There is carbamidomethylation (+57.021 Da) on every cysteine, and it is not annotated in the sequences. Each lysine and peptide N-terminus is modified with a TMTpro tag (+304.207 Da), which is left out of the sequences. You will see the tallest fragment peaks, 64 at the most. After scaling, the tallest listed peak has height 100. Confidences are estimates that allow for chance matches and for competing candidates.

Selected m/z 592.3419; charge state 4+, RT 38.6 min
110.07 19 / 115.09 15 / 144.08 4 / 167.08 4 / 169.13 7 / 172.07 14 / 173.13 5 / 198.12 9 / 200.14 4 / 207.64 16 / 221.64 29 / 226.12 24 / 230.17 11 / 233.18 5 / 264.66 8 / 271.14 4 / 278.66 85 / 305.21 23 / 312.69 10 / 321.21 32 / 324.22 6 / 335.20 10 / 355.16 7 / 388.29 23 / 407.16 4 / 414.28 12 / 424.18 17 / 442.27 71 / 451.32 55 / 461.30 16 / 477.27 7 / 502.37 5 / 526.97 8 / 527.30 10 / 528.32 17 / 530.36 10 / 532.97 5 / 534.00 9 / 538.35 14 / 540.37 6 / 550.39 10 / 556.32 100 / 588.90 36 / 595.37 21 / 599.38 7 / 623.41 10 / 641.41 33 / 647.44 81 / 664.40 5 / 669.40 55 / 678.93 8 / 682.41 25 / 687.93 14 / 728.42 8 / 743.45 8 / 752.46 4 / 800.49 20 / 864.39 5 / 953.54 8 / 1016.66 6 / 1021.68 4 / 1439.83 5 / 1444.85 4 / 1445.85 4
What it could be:
1) HNIPQES[Phospho]PKPVK 99%
Modified residues: phosphorylation on S7 | Molecular formula: C85[13C]21H176N21[15N]6O30P | Error: +1.9 ppm | Share of listed intensity explained: 66% | Cleavages seen: 8 of 11 | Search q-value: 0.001
Peak annotations: 110.07 immonium H | 198.12 internal PQ-CO | 221.64 b1++ | 226.12 internal PQ | 278.66 b2++ | 305.21 cleaved tag | 324.22 y3++ | 335.20 b3++ | 355.16 internal PQE | 414.28 a1 | 442.27 b1 | 451.32 y1 | 502.37 internal PK-CO | 528.32 a2 | 530.36 internal PK | 540.37 y4++ | 550.39 y2 | 556.32 b2 | 588.90 y5++ | 623.41 y6-H3PO4++ | 641.41 a3 | 647.44 y3 | 669.40 b3 | 687.93 y7-H3PO4++ | 800.49 y9-H3PO4++

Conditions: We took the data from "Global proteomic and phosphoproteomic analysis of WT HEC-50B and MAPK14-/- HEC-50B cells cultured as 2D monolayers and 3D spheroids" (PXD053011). Biological source: Homo sapiens. The sample: strain: HEC-50B; material: cells; time: 12 days culture; extract: phosphopeptides (Fe-NTA enrichment); mixed conditions: wild type and MAPK14 knockout, 2D monolayer and 3D spheroid; fraction: 4. Digestion of the proteins employed trypsin. Fragment spectra were generated by HCD and measured on Orbitrap Exploris 480.